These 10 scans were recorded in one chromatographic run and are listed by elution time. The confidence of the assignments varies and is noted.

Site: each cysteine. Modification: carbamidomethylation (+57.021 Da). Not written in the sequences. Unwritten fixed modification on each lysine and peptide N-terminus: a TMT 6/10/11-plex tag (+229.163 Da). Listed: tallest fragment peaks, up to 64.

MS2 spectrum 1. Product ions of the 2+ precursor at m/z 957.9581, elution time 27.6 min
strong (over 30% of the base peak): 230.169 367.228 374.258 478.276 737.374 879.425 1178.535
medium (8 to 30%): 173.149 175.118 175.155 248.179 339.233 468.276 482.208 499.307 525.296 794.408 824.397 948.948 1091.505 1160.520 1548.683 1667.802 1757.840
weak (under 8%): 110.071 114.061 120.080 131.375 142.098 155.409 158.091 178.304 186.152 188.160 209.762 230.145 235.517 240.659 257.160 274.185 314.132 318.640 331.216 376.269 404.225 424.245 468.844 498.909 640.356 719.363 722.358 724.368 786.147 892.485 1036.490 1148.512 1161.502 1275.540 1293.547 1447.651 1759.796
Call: HTGPN(deam)SPDTANDGFVR
Match confidence: 99%
Other possibilities: none in contention
Calculated mass: 1913.9071 Da
Order taken from the database: P7-D8, T9-D12, G13-F14
Annotated peaks:
| m/z | ion |
|---|---|
| 110.071 | H immonium |
| 120.080 | F immonium |
| 158.091 | y1-NH3 |
| 175.118 | y1 |
| 230.169 | intact tag |
| 257.160 | y2-NH3 |
| 274.185 | y2 |
| 314.132 | int. PDT |
| 339.233 | a1 |
| 367.228 | b1 |
| 404.225 | y3-NH3 |
| 468.276 | b2 |
| 478.276 | y4 |
| 525.296 | b3 |
| 719.363 | b5-H2O |
| 737.374 | b5 |
| 824.397 | b6 |
| 879.425 | y8 |
| 948.948 | precursor-H2O²⁺ |
| 1036.490 | b8 |
| 1091.505 | y10 |
| 1160.520 | y11-H2O |
| 1161.502 | y11-NH3 |
| 1178.535 | y11 |
| 1275.540 | y12-H2O |
| 1293.547 | y12 |
| 1447.651 | y14 |
| 1548.683 | y15 |

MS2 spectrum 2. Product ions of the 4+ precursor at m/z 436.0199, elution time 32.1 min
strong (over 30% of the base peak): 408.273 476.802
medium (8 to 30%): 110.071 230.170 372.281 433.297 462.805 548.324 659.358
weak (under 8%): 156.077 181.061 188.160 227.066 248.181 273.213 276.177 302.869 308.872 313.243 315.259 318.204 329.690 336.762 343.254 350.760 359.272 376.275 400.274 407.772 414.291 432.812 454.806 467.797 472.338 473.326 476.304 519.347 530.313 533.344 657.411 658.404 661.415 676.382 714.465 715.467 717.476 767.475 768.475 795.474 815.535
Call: IKDHLQN(deam)GK
Match confidence: 75%
Other possibilities: IKDHIQN(deam)GK (25%)
Annotated peaks (best match):
| m/z | ion |
|---|---|
| 110.071 | H immonium |
| 230.170 | intact tag |
| 315.259 | a1 |
| 318.204 | b4³⁺ |
| 343.254 | b1 |
| 350.760 | b2²⁺ |
| 376.275 | y1 |
| 408.273 | b3²⁺ |
| 433.297 | y2 |
| 467.797 | b4-H2O²⁺ |
| 476.802 | b4²⁺ |
| 530.313 | y3-H2O |
| 533.344 | b5²⁺ |
| 548.324 | y3 |
| 659.358 | y4-NH3 |
| 676.382 | y4 |
| 815.535 | b3 |

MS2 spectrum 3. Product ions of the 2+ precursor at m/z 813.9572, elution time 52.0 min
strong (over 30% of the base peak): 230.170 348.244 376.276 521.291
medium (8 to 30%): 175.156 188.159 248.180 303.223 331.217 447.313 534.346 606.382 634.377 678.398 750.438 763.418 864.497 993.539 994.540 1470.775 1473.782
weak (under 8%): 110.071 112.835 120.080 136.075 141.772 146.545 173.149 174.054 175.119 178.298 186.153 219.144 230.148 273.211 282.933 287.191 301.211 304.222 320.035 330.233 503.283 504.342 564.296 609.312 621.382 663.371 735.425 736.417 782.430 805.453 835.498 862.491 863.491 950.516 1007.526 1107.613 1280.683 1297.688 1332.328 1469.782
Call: TW(kyn)IEVSGSSAK
Match confidence: 90%
Other possibilities: none in contention
Calculated mass: 1625.9030 Da
Order taken from the database: none
Annotated peaks:
| m/z | ion |
|---|---|
| 230.170 | intact tag |
| 303.223 | a1 |
| 331.217 | b1 |
| 376.276 | y1 |
| 447.313 | y2 |
| 503.283 | b2-H2O |
| 521.291 | b2 |
| 534.346 | y3 |
| 606.382 | a3 |
| 621.382 | y4 |
| 634.377 | b3 |
| 678.398 | y5 |
| 735.425 | a4 |
| 763.418 | b4 |
| 805.453 | precursor-NH3²⁺ |
| 862.491 | b5 |
| 864.497 | y7 |
| 993.539 | y8 |

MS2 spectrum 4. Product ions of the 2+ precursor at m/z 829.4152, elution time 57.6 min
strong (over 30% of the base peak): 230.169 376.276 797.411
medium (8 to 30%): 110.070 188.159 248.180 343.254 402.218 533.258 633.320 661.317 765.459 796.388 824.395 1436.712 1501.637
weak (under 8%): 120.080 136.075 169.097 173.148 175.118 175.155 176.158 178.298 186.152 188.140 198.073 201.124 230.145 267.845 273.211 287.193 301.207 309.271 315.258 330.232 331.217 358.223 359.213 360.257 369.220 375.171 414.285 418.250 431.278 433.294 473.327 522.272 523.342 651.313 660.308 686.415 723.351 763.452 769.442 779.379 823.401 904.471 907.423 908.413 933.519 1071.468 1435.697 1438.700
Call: GDMQYM(ox)YFK at M+1
Match confidence: 99%
Other possibilities: none in contention
Calculated mass: 1655.8093 Da
Order taken from the database: Y5-M6
Annotated peaks:
| m/z | ion |
|---|---|
| 120.080 | F immonium |
| 136.075 | Y immonium |
| 230.169 | intact tag |
| 287.193 | b1 |
| 376.276 | y1 |
| 402.218 | b2 |
| 523.342 | y2 |
| 533.258 | b3 |
| 633.320 | a4 |
| 661.317 | b4 |
| 686.415 | y3 |
| 769.442 | y4-CH4SO |
| 907.423 | b6-CH4SO |

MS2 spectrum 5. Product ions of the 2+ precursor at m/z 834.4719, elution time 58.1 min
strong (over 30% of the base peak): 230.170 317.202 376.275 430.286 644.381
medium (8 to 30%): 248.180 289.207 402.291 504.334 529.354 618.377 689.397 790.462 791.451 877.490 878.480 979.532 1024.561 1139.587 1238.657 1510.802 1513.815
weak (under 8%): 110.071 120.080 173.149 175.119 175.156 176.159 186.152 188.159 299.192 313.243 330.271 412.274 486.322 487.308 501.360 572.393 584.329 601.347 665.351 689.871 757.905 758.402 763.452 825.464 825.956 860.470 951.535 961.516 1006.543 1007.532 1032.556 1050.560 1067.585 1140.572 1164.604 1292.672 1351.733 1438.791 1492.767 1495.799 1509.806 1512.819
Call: SLVDFSTANQK
Match confidence: 99%
Other possibilities: none in contention
Calculated mass: 1666.9296 Da
Peptide ends: one end was not made by the enzyme
Order taken from the database: none
Annotated peaks:
| m/z | ion |
|---|---|
| 120.080 | F immonium |
| 230.170 | intact tag |
| 289.207 | a1 |
| 317.202 | b1 |
| 376.275 | y1 |
| 402.291 | a2 |
| 412.274 | b2-H2O |
| 430.286 | b2 |
| 486.322 | y2-H2O |
| 487.308 | y2-NH3 |
| 501.360 | a3 |
| 504.334 | y2 |
| 529.354 | b3 |
| 601.347 | y3-NH3 |
| 618.377 | y3 |
| 644.381 | b4 |
| 763.452 | a5 |
| 790.462 | y5 |
| 791.451 | b5 |
| 825.464 | precursor-H2O²⁺ |
| 825.956 | precursor-NH3²⁺ |
| 860.470 | b6-H2O |
| 877.490 | y6 |
| 878.480 | b6 |
| 951.535 | a7 |
| 961.516 | b7-H2O |
| 979.532 | b7 |
| 1006.543 | y7-H2O |
| 1007.532 | y7-NH3 |
| 1024.561 | y7 |
| 1032.556 | b8-H2O |
| 1050.560 | b8 |
| 1139.587 | y8 |
| 1164.604 | b9 |
| 1238.657 | y9 |
| 1292.672 | b10 |
| 1351.733 | y10 |

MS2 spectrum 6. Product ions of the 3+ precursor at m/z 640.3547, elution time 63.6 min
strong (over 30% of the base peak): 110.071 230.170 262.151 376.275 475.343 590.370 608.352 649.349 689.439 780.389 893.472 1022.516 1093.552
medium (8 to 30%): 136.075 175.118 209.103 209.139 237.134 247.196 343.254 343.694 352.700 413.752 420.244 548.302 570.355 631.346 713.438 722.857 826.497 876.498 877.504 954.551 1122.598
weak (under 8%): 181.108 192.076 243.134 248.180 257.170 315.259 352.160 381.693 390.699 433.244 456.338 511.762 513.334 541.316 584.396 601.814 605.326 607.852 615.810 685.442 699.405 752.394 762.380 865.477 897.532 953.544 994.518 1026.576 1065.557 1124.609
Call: W(kyn)QTMIEAHVDVK
Match confidence: 90%
Other possibilities: none in contention
Calculated mass: 1918.0388 Da
Order taken from the database: none
Annotated peaks:
| m/z | ion |
|---|---|
| 110.071 | H immonium |
| 181.108 | int. AH-CO |
| 209.103 | int. AH |
| 209.139 | int. HV-CO |
| 230.170 | intact tag |
| 237.134 | int. HV |
| 243.134 | int. IE |
| 352.160 | int. HVD |
| 376.275 | y1 |
| 413.752 | y5²⁺ |
| 420.244 | b1 |
| 475.343 | y2 |
| 548.302 | b2 |
| 590.370 | y3 |
| 615.810 | b8²⁺ |
| 649.349 | b3 |
| 689.439 | y4 |
| 722.857 | b10²⁺ |
| 752.394 | a4 |
| 762.380 | b4-H2O |
| 780.389 | b4 |
| 826.497 | y5 |
| 865.477 | a5 |
| 893.472 | b5 |
| 897.532 | y6 |
| 994.518 | a6 |
| 1022.516 | b6 |
| 1026.576 | y7 |
| 1065.557 | a7 |
| 1093.552 | b7 |

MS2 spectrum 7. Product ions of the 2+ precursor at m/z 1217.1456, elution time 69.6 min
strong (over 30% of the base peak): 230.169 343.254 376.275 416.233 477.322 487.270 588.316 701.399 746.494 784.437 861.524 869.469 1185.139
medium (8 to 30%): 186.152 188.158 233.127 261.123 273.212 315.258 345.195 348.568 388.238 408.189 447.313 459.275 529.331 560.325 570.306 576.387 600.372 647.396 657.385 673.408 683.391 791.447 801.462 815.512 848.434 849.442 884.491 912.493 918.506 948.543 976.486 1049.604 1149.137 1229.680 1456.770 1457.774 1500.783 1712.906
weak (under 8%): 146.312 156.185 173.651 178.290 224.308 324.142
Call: DAATIM(ox)QPYFTSN(deam)GLVTK at M+1
Match confidence: 90%
Other possibilities: none in contention
Calculated mass: 2431.2711 Da
Order taken from the database: P8-F10, G14-L15
Annotated peaks:
| m/z | ion |
|---|---|
| 230.169 | intact tag |
| 261.123 | int. IM(ox) |
| 345.195 | b1 |
| 376.275 | y1 |
| 388.238 | a2 |
| 408.189 | int. PYF |
| 416.233 | b2 |
| 459.275 | a3 |
| 477.322 | y2 |
| 487.270 | b3 |
| 560.325 | a4 |
| 570.306 | b4-H2O |
| 576.387 | y3 |
| 588.316 | b4 |
| 673.408 | a5 |
| 683.391 | b5-H2O |
| 701.399 | b5 |
| 746.494 | y5 |
| 784.437 | b6-CH4SO |
| 848.434 | b6 |
| 849.442 | b6+i |
| 861.524 | y6 |
| 912.493 | b7-CH4SO |
| 948.543 | y7 |
| 976.486 | b7 |
| 1049.604 | y8 |
| 1456.770 | y11 |
| 1457.774 | y11+i |

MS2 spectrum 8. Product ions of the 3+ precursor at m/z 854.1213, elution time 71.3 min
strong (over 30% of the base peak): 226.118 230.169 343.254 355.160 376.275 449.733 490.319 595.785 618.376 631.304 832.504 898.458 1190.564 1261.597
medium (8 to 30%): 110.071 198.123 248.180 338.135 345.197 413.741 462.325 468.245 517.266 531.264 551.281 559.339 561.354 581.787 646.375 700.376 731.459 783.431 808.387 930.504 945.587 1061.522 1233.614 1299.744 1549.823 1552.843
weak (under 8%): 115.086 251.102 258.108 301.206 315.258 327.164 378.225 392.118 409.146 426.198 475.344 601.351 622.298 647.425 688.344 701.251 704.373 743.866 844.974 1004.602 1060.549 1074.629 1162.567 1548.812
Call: LFS(-h2o)SHDYEAPQEITLGANK
Match confidence: 75%
Other possibilities: LFSS(-h2o)HDYEAPQEITLGANK (10%)
Annotated peaks (best match):
| m/z | ion |
|---|---|
| 110.071 | H immonium |
| 198.123 | int. PQ-CO |
| 226.118 | int. PQ |
| 230.169 | intact tag |
| 258.108 | int. QE |
| 315.258 | a1 |
| 343.254 | b1 |
| 355.160 | int. PQE |
| 376.275 | y1 |
| 409.146 | int. S(-h2o)SHD |
| 426.198 | int. EAPQ |
| 449.733 | b6²⁺ |
| 462.325 | a2 |
| 468.245 | int. PQEI |
| 490.319 | b2 |
| 531.264 | b7²⁺ |
| 559.339 | b3 |
| 561.354 | y3 |
| 595.785 | b8²⁺ |
| 601.351 | y4-NH3 |
| 618.376 | y4 |
| 622.298 | b9-H2O²⁺ |
| 631.304 | b9²⁺ |
| 646.375 | b4 |
| 731.459 | y5 |
| 743.866 | b11²⁺ |
| 783.431 | b5 |
| 808.387 | b12²⁺ |
| 832.504 | y6 |
| 898.458 | b6 |
| 945.587 | y7 |
| 1061.522 | b7 |
| 1074.629 | y8 |
| 1162.567 | a8 |
| 1190.564 | b8 |
| 1233.614 | a9 |
| 1261.597 | b9 |
| 1299.744 | y10 |

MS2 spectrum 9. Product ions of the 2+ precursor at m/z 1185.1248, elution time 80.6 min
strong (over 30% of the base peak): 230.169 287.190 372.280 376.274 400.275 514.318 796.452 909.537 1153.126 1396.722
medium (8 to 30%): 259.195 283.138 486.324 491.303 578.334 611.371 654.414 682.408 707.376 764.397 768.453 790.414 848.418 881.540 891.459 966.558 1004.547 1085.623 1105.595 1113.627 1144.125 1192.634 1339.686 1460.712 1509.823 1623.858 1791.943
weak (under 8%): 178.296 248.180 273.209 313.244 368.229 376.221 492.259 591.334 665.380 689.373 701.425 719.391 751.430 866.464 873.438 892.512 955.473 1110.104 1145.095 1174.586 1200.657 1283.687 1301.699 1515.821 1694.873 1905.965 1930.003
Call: GINPANIGFSTLTM(ox)ESDK
Match confidence: 99%
Other possibilities: none in contention
Calculated mass: 2368.2350 Da
Peptide ends: one end was not made by the enzyme
Order taken from the database: L12-T13
Annotated peaks:
| m/z | ion |
|---|---|
| 230.169 | intact tag |
| 259.195 | a1 |
| 283.138 | int. NPA |
| 287.190 | b1 |
| 372.280 | a2 |
| 376.274 | y1 |
| 400.275 | b2 |
| 486.324 | a3 |
| 491.303 | y2 |
| 514.318 | b3 |
| 578.334 | y3 |
| 611.371 | b4 |
| 654.414 | a5 |
| 665.380 | b5-NH3 |
| 682.408 | b5 |
| 689.373 | y4-H2O |
| 707.376 | y4 |
| 768.453 | a6 |
| 790.414 | y5-CH4SO |
| 796.452 | b6 |
| 881.540 | a7 |
| 891.459 | y6-CH4SO |
| 892.512 | b7-NH3 |
| 909.537 | b7 |
| 966.558 | b8 |
| 1004.547 | y7-CH4SO |
| 1085.623 | a9 |
| 1105.595 | y8-CH4SO |
| 1113.627 | b9 |
| 1153.126 | precursor-CH4SO²⁺ |
| 1200.657 | b10 |
| 1283.687 | b11-H2O |
| 1301.699 | b11 |
| 1339.686 | y10-CH4SO |
| 1396.722 | y11-CH4SO |
| 1460.712 | y11 |
| 1515.821 | b13 |
| 1694.873 | y14-CH4SO |
| 1905.965 | y16-CH4SO |

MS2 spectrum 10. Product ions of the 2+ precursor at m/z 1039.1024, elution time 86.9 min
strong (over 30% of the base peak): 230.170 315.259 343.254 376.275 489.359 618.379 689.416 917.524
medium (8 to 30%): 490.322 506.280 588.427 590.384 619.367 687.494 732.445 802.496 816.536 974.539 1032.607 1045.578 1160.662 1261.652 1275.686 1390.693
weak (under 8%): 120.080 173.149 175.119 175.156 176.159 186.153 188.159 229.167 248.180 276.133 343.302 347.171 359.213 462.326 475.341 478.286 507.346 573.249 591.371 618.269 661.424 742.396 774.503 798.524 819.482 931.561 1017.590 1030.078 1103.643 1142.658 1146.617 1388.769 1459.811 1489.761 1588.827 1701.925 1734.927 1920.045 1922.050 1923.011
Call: IFQALN(deam)GATDEVVLK
Match confidence: 99%
Other possibilities: none in contention
Calculated mass: 2076.1873 Da
Order taken from the database: none
Annotated peaks:
| m/z | ion |
|---|---|
| 120.080 | F immonium |
| 230.170 | intact tag |
| 276.133 | int. FQ |
| 315.259 | a1 |
| 343.254 | b1 |
| 347.171 | int. FQA |
| 376.275 | y1 |
| 462.326 | a2 |
| 489.359 | y2 |
| 490.322 | b2 |
| 588.427 | y3 |
| 590.384 | a3 |
| 618.379 | b3 |
| 687.494 | y4 |
| 689.416 | b4 |
| 774.503 | a5 |
| 798.524 | y5-H2O |
| 802.496 | b5 |
| 816.536 | y5 |
| 917.524 | b6 |
| 931.561 | y6 |
| 974.539 | b7 |
| 1017.590 | a8 |
| 1030.078 | precursor-H2O²⁺ |
| 1032.607 | y7 |
| 1045.578 | b8 |
| 1103.643 | y8 |
| 1142.658 | y9-H2O |
| 1146.617 | b9 |
| 1160.662 | y9 |
| 1261.652 | b10 |
| 1275.686 | y10 |
| 1388.769 | y11 |
| 1390.693 | b11 |
| 1459.811 | y12 |
| 1489.761 | b12 |
| 1588.827 | b13 |
| 1701.925 | b14 |
| 1734.927 | y14 |

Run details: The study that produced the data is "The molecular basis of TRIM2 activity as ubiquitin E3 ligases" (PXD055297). The study's record names Homo sapiens and Mus musculus. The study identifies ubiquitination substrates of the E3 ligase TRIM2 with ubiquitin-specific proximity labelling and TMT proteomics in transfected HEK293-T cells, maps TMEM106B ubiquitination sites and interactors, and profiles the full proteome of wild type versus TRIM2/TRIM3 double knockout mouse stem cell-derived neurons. Sample conditions: method: TMT isobaric labelling, high pH reversed-phase fractionation, nanoLC-MS/MS DDA; fraction: fraction 3. The protein sample was treated with trypsin for digestion. Precursors were fragmented using HCD.